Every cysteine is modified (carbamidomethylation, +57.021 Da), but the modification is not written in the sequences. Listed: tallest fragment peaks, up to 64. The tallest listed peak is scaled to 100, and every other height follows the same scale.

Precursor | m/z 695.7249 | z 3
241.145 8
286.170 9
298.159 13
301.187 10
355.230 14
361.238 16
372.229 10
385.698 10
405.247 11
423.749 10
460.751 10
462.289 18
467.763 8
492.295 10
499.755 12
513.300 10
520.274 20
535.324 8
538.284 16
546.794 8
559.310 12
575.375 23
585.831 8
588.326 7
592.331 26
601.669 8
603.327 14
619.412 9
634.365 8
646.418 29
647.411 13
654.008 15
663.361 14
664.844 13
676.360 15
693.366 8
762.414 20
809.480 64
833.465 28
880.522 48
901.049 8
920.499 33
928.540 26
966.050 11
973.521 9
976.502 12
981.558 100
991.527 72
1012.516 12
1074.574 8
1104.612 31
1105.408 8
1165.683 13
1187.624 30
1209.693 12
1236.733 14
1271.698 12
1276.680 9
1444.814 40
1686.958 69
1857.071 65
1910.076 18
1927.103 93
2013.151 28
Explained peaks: 361.238 (y3 +LTK), 462.289 (y4 +T), 575.375 (y5 +L), 646.418 (y6 +A), 809.480 (y7 +Y), 405.247 (y7^2), 880.522 (y8 +A), 981.558 (y9 +T), 1165.683 (y11 +AI), 1236.733 (y12 +A), 1444.814 (y14 +HA), 928.540 (y19^2), 1927.103 (y20 +A), 513.300 (b6), 920.499 (b11), 460.751 (b11^2), 991.527 (b12 +A), 1104.612 (b13 +I), 603.327 (b14^2 +T), 1276.680 (b15 +A), 1910.076 (y20-17), 973.521 (b12-18)
Assignment: ASAGLLGAHAAAITAYALTLTK - 0.99
Monoisotopic mass: 2084.1630 Da; Precursor mass error: -4.8 ppm; Share of listed intensity explained: 52%; Bond coverage: 14 of 21; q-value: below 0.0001; Order not fixed by the main ion series: A1-S2, G4-L6, G7-A8, H9-A10, L20-K22

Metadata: The biological material was derived from Homo sapiens. Leaflet tissue homogenised in T-PER with protease inhibitors, acetone precipitation, urea, DTT/iodoacetamide, trypsin digestion, C18 ZipTip desalting; nanoUHPLC C18 (Bruker Fifteen column), timsTOF Pro DDA-PASEF, positive mode. The digesting enzyme was trypsin.